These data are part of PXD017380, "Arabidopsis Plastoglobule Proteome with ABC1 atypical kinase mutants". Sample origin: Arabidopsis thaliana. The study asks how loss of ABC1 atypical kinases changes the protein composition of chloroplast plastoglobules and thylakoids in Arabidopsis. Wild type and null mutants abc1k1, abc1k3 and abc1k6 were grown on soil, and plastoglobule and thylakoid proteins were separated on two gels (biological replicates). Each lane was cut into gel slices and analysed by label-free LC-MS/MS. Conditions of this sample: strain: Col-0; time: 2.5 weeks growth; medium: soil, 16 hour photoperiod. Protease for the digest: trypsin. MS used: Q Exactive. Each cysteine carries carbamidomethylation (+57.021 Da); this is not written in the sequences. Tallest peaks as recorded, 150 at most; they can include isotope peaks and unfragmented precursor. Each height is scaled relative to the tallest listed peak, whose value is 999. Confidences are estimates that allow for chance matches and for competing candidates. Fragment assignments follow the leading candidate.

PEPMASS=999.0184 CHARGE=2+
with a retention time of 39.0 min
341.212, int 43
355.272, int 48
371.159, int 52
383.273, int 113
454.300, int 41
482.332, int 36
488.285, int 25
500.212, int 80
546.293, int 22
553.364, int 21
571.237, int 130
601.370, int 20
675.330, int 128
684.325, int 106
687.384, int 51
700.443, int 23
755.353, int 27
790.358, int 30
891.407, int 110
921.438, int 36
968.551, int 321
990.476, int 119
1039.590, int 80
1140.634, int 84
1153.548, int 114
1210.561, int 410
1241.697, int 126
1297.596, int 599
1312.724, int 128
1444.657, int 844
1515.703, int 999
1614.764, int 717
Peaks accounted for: 546.293 [y4], 675.330 [y5], 790.358 [y6], 891.407 [y7], 990.476 [y8], 1153.548 [y9], 1210.561 [y10], 1297.596 [y11], 1444.657 [y12], 1515.703 [y13], 1614.764 [y14], 383.273 [b4], 482.332 [b5], 553.364 [b6], 700.443 [b7], 355.272 [a4]
Assignment: IVAVVAFSGYVTDEEIER
Probability correct: 99%
Alternative assignments: none close
Molecular formula: C90H141N21O30
Bonds covered: 11 of 17
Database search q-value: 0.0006
Order not fixed by the main ion series: I1-V4, E15-R18